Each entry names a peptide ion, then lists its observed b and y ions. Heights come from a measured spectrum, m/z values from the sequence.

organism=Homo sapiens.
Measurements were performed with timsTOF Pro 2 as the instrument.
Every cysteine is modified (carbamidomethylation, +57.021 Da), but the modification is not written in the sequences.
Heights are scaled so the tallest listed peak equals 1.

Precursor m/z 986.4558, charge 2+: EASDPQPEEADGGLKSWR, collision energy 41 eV
moz=361.198 rel_int=0.75 id=y2
moz=403.146 rel_int=0.46 id=b4
moz=448.230 rel_int=0.49 id=y3
moz=628.257 rel_int=0.95 id=b6
moz=803.452 rel_int=0.78 id=y7
moz=989.516 rel_int=0.19 id=y9
moz=1118.559 rel_int=0.17 id=y10
moz=1344.654 rel_int=1.00 id=y12

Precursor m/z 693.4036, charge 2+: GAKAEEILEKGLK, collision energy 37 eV
moz=257.161 rel_int=0.40 id=b3
moz=317.218 rel_int=0.27 id=y3
moz=328.198 rel_int=0.44 id=b4
moz=445.313 rel_int=0.34 id=y4
moz=457.241 rel_int=1.00 id=b5
moz=574.356 rel_int=0.23 id=y5
moz=586.283 rel_int=0.22 id=b6
moz=687.440 rel_int=0.46 id=y6
moz=699.367 rel_int=0.24 id=b7
moz=800.524 rel_int=0.49 id=y7
moz=929.567 rel_int=0.12 id=y8
moz=1058.609 rel_int=0.32 id=y9
moz=1129.646 rel_int=0.46 id=y10
moz=1257.741 rel_int=0.44 id=y11

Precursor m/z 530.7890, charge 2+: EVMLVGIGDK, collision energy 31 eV
moz=229.118 rel_int=0.58 id=b2
moz=319.161 rel_int=0.49 id=y3
moz=432.245 rel_int=0.57 id=y4
moz=489.267 rel_int=0.59 id=y5
moz=588.335 rel_int=1.00 id=y6
moz=701.419 rel_int=0.12 id=y7
moz=832.460 rel_int=0.41 id=y8

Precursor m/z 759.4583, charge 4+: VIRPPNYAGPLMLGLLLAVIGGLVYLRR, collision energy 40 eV
moz=665.422 rel_int=0.84 id=y12(2+)
moz=706.436 rel_int=0.76 id=y5
moz=807.017 rel_int=1.00 id=y15(2+)
moz=840.473 rel_int=0.69 id=b7
moz=863.559 rel_int=0.82 id=y16(2+)
moz=911.510 rel_int=0.82 id=b8
moz=985.621 rel_int=0.73 id=y18(2+)
moz=1178.668 rel_int=0.61 id=b11

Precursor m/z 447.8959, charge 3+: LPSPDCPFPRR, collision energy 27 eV
moz=336.701 rel_int=0.24 id=y5(2+)
moz=416.716 rel_int=1.00 id=y6(2+)
moz=474.229 rel_int=0.48 id=y7(2+)
moz=522.756 rel_int=0.41 id=y8(2+)
moz=566.272 rel_int=0.38 id=y9(2+)
moz=614.798 rel_int=0.23 id=y10(2+)
moz=672.394 rel_int=0.05 id=y5
moz=832.425 rel_int=0.05 id=y6

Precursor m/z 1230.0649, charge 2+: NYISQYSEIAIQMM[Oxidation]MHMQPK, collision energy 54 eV
moz=244.166 rel_int=0.39 id=y2
moz=278.114 rel_int=0.61 id=b2
moz=372.224 rel_int=0.19 id=y3
moz=391.198 rel_int=0.46 id=b3
moz=503.265 rel_int=0.47 id=y4
moz=640.324 rel_int=0.23 id=y5
moz=769.352 rel_int=0.21 id=b6
moz=771.364 rel_int=0.88 id=y6
moz=856.384 rel_int=0.54 id=b7
moz=1098.510 rel_int=0.56 id=b9
moz=1169.547 rel_int=1.00 id=b10
moz=1177.499 rel_int=0.40 id=y9
moz=1282.631 rel_int=0.39 id=b11
moz=1361.620 rel_int=0.19 id=y11
moz=1474.704 rel_int=0.18 id=y12
moz=1603.746 rel_int=0.37 id=y13

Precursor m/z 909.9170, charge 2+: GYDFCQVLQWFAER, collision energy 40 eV
moz=221.092 rel_int=0.26 id=b2
moz=304.162 rel_int=0.39 id=y2
moz=336.119 rel_int=0.71 id=b3
moz=375.199 rel_int=0.63 id=y3
moz=483.187 rel_int=0.38 id=b4
moz=522.267 rel_int=1.00 id=y4
moz=643.218 rel_int=0.15 id=b5
moz=708.346 rel_int=0.50 id=y5
moz=771.277 rel_int=0.13 id=b6
moz=836.405 rel_int=0.69 id=y6
moz=870.345 rel_int=0.18 id=b7
moz=949.489 rel_int=0.78 id=y7
moz=983.429 rel_int=0.07 id=b8
moz=1048.557 rel_int=0.86 id=y8
moz=1111.488 rel_int=0.08 id=b9
moz=1176.616 rel_int=0.44 id=y9
moz=1336.647 rel_int=0.25 id=y10
moz=1483.715 rel_int=0.13 id=y11
moz=1515.673 rel_int=0.14 id=b12
moz=1598.742 rel_int=0.06 id=y12

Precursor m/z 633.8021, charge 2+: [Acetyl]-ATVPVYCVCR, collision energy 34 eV
moz=434.218 rel_int=0.30 id=y3
moz=510.292 rel_int=0.05 id=b5
moz=594.249 rel_int=0.31 id=y4
moz=757.312 rel_int=0.21 id=y5
moz=856.380 rel_int=0.10 id=y6
moz=953.433 rel_int=1.00 id=y7
moz=1052.502 rel_int=0.05 id=y8

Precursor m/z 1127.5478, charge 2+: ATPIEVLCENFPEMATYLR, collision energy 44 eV
moz=552.314 rel_int=0.10 id=y4
moz=611.340 rel_int=0.11 id=b6
moz=1127.540 rel_int=1.00 id=b10
moz=1127.555 rel_int=0.70 id=y9
moz=1274.609 rel_int=0.22 id=b11
moz=1500.704 rel_int=0.08 id=b13

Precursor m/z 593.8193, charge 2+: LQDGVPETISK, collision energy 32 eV
moz=448.277 rel_int=0.11 id=y4
moz=674.372 rel_int=0.40 id=y6
moz=773.440 rel_int=0.10 id=y7
moz=830.462 rel_int=0.23 id=y8
moz=945.489 rel_int=1.00 id=y9

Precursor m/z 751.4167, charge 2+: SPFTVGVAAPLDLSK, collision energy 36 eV
moz=234.145 rel_int=0.06 id=y2
moz=332.160 rel_int=0.44 id=b3
moz=347.229 rel_int=0.19 id=y3
moz=433.208 rel_int=0.71 id=b4
moz=462.256 rel_int=0.29 id=y4
moz=532.277 rel_int=0.37 id=b5
moz=575.340 rel_int=0.05 id=y5
moz=589.298 rel_int=0.33 id=b6
moz=672.393 rel_int=1.00 id=y6
moz=688.366 rel_int=0.09 id=b7
moz=743.430 rel_int=0.71 id=y7
moz=759.404 rel_int=0.12 id=b8
moz=814.467 rel_int=0.62 id=y8
moz=830.441 rel_int=0.04 id=b9
moz=913.535 rel_int=0.25 id=y9
moz=970.557 rel_int=0.82 id=y10
moz=1069.625 rel_int=0.37 id=y11
moz=1170.673 rel_int=0.50 id=y12
moz=1268.688 rel_int=0.11 id=b13
moz=1317.741 rel_int=0.15 id=y13